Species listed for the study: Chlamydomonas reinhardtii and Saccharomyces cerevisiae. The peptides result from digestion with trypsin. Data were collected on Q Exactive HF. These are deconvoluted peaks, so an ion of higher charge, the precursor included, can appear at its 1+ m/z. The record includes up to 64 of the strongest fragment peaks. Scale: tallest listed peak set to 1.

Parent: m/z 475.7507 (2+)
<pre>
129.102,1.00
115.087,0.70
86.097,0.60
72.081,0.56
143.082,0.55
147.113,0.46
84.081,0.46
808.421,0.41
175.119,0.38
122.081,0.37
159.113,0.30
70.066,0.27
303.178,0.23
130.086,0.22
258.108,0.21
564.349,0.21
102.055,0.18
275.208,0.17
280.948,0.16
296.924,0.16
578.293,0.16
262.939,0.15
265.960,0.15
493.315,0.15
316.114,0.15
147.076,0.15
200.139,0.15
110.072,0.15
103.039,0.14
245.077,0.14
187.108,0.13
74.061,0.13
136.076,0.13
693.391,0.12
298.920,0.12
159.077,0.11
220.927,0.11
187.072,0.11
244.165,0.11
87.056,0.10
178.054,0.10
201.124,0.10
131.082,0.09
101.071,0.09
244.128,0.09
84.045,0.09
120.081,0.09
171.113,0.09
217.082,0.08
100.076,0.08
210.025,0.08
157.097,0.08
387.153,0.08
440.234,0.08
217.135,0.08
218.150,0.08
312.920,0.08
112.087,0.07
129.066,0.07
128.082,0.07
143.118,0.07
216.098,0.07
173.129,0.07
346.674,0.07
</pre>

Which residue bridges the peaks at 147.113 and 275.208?
Spacing 128.095 -> lysine (K), residue mass 128.095.

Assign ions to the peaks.
84.045 = imm(E-H2O), 84.081 = imm(K-NH3), 102.055 = imm(E), 115.087 = a2, 120.081 = imm(F), 129.102 = y1-H2O, 130.086 = y1-NH3, 143.082 = b2, 147.113 = y1, 258.108 = b3, 275.208 = y2, 316.114 = internal-ADE, 387.153 = b4, 440.234 = y8²⁺, 493.315 = y4, 564.349 = y5, 693.391 = y6, 808.421 = y7

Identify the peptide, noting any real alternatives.
AADEAFAKK
Assignment confidence: 99%